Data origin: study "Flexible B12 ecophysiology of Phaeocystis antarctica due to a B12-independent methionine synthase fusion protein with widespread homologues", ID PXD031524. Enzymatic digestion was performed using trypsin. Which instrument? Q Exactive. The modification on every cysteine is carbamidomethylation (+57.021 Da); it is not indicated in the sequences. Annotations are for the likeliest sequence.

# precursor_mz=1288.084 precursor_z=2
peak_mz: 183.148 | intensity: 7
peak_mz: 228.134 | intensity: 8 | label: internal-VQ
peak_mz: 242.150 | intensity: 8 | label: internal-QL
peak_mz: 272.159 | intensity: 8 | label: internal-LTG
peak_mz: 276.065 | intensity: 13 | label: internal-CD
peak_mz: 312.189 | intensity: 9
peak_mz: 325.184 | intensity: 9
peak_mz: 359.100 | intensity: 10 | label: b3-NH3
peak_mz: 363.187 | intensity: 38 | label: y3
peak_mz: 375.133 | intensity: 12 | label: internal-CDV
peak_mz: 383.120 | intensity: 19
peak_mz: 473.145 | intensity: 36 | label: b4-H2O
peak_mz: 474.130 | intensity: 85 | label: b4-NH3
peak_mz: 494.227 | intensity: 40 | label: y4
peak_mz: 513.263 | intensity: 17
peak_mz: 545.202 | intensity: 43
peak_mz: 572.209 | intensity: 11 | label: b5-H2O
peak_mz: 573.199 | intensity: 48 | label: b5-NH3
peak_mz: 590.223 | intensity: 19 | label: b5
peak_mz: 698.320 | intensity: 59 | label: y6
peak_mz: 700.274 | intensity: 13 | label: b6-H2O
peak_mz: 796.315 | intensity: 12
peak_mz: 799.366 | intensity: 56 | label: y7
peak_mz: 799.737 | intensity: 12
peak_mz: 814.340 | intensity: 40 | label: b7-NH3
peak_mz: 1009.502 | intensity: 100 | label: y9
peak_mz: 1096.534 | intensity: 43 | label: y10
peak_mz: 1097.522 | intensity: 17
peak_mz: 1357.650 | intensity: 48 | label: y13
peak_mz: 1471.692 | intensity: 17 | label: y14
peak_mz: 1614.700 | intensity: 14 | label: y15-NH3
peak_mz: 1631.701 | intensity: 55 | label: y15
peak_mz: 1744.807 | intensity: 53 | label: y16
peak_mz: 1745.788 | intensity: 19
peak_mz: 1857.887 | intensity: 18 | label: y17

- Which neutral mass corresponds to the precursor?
  It is 2574.153 Da, since (m/z − 1.00728) × 2 gives that value.

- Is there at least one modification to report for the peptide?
  None to report.

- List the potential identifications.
  1. QSCDVQLLCNGGFSPLTGFMSEK 0.99

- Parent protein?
  Sulfate adenylyltransferase (PANT1444_LOCUS11596, A0A7S0HQS1), residues 69 to 91.

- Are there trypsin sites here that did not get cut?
  None were missed.